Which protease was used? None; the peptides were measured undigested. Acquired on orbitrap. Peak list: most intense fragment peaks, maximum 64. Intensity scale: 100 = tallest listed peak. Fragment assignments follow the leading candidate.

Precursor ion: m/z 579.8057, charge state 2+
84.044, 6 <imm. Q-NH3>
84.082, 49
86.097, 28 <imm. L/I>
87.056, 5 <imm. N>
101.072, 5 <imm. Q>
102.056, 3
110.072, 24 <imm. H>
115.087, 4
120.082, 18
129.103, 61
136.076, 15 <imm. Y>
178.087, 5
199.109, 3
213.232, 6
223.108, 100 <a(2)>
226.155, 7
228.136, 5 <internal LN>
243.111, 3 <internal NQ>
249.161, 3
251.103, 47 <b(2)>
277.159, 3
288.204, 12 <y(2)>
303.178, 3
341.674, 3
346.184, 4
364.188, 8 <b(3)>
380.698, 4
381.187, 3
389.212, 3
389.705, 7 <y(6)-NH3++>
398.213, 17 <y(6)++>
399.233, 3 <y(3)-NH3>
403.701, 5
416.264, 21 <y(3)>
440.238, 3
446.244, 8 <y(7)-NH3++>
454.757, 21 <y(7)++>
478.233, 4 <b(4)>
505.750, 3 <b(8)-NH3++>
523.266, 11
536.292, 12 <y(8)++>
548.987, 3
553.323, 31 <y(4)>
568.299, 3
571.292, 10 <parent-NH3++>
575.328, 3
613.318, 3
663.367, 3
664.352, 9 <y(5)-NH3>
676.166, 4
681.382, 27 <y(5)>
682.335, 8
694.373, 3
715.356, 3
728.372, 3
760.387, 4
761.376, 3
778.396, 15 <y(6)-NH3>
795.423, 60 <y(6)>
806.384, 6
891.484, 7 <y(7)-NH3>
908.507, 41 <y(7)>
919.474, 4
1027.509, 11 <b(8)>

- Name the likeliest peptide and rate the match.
  SYLNQHQRI (99%)

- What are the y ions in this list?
  y2, y3, y4, y5, y6, y7 and y8.

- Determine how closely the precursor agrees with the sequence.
  We calculate m/z 579.8044, so the error is +2.3 ppm.

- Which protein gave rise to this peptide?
  Zinc finger protein 527 (ZNF527, Q8NB42), residues 539 to 547.

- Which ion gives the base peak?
  That peak, m/z 223.108, is a(2): the first 2 residues (SY), charge 1+, minus CO.